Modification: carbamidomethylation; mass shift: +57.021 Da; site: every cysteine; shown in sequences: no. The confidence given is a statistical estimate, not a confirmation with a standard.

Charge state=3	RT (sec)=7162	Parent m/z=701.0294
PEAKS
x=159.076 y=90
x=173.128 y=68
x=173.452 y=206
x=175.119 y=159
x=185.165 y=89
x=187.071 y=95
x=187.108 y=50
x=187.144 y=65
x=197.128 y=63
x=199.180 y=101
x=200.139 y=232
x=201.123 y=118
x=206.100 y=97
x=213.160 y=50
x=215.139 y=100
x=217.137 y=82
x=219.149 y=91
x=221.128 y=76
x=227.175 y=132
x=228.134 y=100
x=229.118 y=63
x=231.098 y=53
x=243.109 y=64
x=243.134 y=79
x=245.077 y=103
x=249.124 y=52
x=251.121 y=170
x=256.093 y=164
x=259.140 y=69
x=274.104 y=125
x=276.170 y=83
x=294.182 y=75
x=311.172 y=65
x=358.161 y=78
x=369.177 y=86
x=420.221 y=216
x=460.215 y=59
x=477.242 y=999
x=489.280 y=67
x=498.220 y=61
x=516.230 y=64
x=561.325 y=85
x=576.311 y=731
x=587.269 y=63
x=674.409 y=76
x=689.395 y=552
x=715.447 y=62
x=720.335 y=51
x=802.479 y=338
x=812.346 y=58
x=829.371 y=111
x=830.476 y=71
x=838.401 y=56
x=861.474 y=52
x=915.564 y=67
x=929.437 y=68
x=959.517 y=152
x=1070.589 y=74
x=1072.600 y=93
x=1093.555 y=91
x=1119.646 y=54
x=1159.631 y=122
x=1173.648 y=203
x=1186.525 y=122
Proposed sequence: DASLEANQIDEILLVGGSTR (near certain)
Error: -1.7 ppm
Explained intensity: 67%
Bond coverage: 14 of 19
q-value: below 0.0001
Protein match: Chaperone protein DnaK (dnaK, Q8RH05)
Location: 297-316
Neutral mass: 2100.066 Da
Annotation: y5 477.24, y6 576.31, y7 689.40, y8 802.48, y4 420.22, b3-H2O 256.09, y1 175.12, internal IL 227.18, b3 274.10, y11 1159.63, b11 1186.53, internal SL 201.12, b8 829.37, internal DE 245.08, internal IL-CO 199.18, internal LE-CO 215.14, b2 187.07, a2 159.08, internal LV-CO 185.17, b4-H2O 369.18, y2 276.17, internal LE 243.13, internal IDE 358.16, y2-NH3 259.14, internal SL-CO 173.13, y9 915.56, b5 516.23, internal NQ 243.11, internal ID 229.12, b6 587.27, b5-H2O 498.22, y5-NH3 460.22, b8-NH3 812.35, internal LV 213.16

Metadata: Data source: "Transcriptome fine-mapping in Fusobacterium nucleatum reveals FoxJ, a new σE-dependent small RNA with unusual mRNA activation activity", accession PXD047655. Biological source: Fusobacterium nucleatum subsp. nucleatum ATCC 23726. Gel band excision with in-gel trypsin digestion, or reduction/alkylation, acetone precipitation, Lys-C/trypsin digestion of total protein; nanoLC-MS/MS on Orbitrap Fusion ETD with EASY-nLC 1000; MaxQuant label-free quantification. Experimental condition: strain: ATCC 23726; material: cells; genome: NZ_CP028109.1. Digestion protease: trypsin. Fragment spectra were generated by HCD and measured on Orbitrap Fusion.